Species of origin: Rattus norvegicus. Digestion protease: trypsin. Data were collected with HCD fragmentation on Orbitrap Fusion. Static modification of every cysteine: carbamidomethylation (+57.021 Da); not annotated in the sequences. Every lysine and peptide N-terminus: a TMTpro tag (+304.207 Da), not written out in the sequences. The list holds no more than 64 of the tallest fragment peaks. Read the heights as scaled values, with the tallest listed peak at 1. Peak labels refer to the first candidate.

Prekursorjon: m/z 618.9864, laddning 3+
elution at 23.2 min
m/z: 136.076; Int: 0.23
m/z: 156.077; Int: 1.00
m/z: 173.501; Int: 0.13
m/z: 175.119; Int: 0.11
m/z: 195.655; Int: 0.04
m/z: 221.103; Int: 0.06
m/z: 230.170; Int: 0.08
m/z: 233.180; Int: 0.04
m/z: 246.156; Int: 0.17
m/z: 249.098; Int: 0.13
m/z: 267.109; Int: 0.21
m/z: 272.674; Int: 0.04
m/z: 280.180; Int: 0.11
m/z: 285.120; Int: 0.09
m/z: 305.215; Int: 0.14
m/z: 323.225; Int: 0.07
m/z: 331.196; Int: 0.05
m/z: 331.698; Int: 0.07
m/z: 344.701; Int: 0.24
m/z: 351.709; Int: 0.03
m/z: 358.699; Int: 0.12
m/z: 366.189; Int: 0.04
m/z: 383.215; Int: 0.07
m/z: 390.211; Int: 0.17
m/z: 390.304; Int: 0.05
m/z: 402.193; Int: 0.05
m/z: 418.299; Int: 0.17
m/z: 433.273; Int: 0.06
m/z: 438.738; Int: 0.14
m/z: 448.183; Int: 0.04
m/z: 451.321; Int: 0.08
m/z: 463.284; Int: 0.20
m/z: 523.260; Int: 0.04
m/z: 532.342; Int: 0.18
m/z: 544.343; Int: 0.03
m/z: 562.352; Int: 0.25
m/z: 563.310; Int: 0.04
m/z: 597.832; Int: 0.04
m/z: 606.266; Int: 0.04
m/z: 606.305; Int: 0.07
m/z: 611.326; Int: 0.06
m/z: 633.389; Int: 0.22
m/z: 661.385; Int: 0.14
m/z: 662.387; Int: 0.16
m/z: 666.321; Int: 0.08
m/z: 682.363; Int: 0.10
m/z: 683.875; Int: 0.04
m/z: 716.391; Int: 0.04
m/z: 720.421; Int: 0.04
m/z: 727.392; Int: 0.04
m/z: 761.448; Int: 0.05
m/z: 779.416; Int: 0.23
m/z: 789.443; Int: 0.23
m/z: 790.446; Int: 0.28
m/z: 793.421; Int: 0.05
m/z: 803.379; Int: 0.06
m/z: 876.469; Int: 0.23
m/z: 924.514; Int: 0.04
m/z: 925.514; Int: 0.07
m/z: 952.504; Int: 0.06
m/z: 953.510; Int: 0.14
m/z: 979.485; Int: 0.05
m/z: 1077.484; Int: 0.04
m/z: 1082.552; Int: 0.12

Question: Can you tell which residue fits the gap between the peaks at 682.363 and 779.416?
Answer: The peaks are 97.053 apart, matching proline (P) with residue mass 97.053.

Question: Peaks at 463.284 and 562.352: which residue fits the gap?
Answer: The gap comes to 99.068. The residue that fits is valine (V), residue mass 99.068.

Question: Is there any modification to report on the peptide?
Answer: No modifications to list.

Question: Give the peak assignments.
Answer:
| m/z | ion |
|---|---|
| 175.119 | y1 |
| 246.156 | y2 |
| 383.215 | y3 |
| 611.326 | y5 |
| 682.363 | y6 |
| 779.416 | y7 |
| 390.211 | y7 2+ |
| 876.469 | y8 |
| 438.738 | y8 2+ |
| 463.284 | b2 |
| 562.352 | b3 |
| 633.389 | b4 |
| 793.421 | b5 |
| 979.485 | b7 |
| 366.189 | y3-NH3 |
| 523.260 | y10-NH3 2+ |
| 544.343 | b3-H2O |
| 305.215 | intact tag |

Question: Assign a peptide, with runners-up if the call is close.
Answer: GTVACGEPPAVEHAR
Assignment confidence: firm

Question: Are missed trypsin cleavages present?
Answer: None were missed.

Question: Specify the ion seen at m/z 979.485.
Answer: The signal at m/z 979.485 is annotated b7: the first 7 residues (GTVACGE), charge 1+.

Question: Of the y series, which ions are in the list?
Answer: y1, y2, y3, y5, y6, y7 and y8.